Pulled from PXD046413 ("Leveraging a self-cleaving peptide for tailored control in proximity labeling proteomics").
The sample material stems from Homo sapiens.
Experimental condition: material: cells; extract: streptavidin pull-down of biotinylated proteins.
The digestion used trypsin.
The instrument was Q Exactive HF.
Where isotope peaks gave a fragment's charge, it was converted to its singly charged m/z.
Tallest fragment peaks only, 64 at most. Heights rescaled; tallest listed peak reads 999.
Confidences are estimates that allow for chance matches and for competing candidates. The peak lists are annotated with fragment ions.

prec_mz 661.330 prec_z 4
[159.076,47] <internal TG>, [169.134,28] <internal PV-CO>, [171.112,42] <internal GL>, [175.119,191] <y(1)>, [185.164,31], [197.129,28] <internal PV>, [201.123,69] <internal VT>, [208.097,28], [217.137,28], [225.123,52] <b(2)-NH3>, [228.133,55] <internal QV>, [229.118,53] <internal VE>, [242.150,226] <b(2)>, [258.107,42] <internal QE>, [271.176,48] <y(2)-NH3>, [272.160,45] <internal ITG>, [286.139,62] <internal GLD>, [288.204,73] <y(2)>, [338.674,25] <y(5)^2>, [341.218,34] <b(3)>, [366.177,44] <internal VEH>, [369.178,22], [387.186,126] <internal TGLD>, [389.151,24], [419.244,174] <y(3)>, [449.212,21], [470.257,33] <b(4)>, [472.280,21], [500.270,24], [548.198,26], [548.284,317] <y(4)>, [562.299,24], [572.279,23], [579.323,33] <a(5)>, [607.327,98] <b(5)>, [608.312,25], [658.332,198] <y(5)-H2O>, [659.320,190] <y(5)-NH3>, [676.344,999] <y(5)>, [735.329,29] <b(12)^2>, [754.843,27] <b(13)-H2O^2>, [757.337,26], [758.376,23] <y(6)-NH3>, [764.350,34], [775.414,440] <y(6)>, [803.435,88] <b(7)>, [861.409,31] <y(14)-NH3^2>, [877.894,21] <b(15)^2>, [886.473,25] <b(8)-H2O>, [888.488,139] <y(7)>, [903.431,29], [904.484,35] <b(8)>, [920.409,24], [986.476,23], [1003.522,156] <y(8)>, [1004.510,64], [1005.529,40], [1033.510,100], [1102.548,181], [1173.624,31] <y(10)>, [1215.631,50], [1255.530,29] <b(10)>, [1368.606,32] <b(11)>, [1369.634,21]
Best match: LQVEHPVTEC[+119.0041]ITGLDLVQEMIR (about even, 40%)
Observed mass: 2641.291 Da